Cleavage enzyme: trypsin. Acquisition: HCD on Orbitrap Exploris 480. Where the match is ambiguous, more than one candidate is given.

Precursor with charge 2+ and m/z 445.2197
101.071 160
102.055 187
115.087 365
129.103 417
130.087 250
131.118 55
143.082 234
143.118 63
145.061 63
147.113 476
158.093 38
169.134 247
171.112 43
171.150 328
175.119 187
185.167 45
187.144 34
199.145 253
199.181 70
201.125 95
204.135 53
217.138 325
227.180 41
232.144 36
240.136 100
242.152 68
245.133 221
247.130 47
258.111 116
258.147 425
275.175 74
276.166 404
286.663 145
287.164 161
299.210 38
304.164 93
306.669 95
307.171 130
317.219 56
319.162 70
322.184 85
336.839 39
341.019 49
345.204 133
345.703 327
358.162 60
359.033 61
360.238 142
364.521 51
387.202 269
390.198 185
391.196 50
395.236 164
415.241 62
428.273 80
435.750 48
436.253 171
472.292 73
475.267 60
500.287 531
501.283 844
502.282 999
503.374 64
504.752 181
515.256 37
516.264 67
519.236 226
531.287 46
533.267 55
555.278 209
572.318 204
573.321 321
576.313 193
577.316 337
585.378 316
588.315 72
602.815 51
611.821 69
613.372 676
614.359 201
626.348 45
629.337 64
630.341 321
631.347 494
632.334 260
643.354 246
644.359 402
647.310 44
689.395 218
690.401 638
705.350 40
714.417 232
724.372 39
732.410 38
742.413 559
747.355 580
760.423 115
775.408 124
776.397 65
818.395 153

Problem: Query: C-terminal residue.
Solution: K (lysine).

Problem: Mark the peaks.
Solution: 147.113 -> y1, 319.162 -> y3, 390.198 -> y4, 519.236 -> y5, 632.334 -> y6, 747.355 -> y7, 818.395 -> y8, 143.082 -> b2, 258.111 -> b3, 129.103 -> y1-H2O, 130.087 -> y1-NH3, 115.087 -> a2, 102.055 -> immonium E

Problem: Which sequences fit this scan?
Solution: {"AADIEAGDK": 0.99}

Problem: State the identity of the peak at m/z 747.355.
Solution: The signal at m/z 747.355 corresponds to y7, namely the last 7 residues (DIEAGDK), charge 1+.

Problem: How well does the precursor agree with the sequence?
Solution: Since the calculated m/z is 445.2167, the error works out to +6.7 ppm.

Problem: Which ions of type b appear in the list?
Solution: b2 and b3.